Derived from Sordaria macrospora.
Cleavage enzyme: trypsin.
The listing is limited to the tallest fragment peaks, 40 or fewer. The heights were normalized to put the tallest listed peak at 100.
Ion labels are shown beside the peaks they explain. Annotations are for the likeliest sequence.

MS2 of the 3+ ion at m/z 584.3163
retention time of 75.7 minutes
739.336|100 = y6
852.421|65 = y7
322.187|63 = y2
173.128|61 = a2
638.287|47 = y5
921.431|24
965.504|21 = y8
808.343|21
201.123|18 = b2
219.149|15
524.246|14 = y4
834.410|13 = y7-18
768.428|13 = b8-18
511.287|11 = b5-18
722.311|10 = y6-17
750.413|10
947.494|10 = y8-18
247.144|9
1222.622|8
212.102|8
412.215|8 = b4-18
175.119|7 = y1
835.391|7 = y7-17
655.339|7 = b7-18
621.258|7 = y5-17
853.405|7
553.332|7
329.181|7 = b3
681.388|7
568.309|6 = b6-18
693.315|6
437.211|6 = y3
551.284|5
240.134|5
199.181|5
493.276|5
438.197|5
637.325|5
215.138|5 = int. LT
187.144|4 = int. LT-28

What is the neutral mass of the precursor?
The expression (m/z − 1.00728) × 3 evaluates to 1749.927 Da.

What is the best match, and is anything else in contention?
SIQTVGSLLLTNSDFR
P(correct): 99%